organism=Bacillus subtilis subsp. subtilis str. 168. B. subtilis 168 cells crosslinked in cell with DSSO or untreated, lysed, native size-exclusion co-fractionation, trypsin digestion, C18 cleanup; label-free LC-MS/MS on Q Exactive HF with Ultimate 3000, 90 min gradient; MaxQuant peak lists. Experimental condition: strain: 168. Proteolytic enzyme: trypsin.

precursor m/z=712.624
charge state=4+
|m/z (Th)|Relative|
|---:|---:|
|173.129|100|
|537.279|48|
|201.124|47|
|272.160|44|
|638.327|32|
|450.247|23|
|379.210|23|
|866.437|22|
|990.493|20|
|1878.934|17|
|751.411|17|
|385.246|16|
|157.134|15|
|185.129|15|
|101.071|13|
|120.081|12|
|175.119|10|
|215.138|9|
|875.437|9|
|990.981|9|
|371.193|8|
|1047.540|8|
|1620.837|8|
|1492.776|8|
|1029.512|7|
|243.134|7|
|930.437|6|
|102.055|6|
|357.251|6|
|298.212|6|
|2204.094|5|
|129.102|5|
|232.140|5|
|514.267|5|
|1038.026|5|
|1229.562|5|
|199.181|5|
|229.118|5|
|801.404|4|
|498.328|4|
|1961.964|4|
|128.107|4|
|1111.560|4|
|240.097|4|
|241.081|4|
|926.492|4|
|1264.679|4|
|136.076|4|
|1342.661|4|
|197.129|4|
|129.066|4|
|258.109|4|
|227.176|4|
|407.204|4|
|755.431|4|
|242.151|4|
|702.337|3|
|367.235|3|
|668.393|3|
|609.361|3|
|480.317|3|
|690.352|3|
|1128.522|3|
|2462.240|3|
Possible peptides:
1. TVAILEQLTEEQLDREIDLTSAFGR: 99%
Modifications: none
Explained intensity: 86%
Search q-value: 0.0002
Species: Bacillus subtilis
Precursor neutral mass: 2846.467 Da
Residues the ladder does not order: T1-V2, E6-Q7, D14-I17
Assignments: 101.071 -> Imm-Q, 102.055 -> Imm-E, 120.081 -> Imm-F, 157.134 -> int(AI-CO), 173.129 -> a2, 175.119 -> y1, 185.129 -> int(AI), 197.129 -> int(LT-H2O), 199.181 -> int(IL-CO), 201.124 -> b2, 215.138 -> int(LT), 227.176 -> int(IL), 229.118 -> int(LD), 232.140 -> y2, 240.097 -> int(EQ-H2O), 242.151 -> int(QL), 243.134 -> int(LE), 258.109 -> int(EQ), 272.160 -> b3, 298.212 -> int(AIL), 357.251 -> a4, 367.235 -> b4-H2O, 371.193 -> int(LEQ), 379.210 -> y3, 385.246 -> b4, 450.247 -> y4, 480.317 -> b5-H2O, 498.328 -> b5, 537.279 -> y5, 609.361 -> b6-H2O, 638.327 -> y6, 690.352 -> y12^2+, 751.411 -> y7, 755.431 -> b7, 866.437 -> y8, 875.437 -> y15^2+, 990.493 -> y17^2+, 1038.026 -> y18-H2O^2+, 1492.776 -> y13, 1620.837 -> y14, 1878.934 -> y16, 1961.964 -> y17-H2O, 2204.094 -> y19-NH3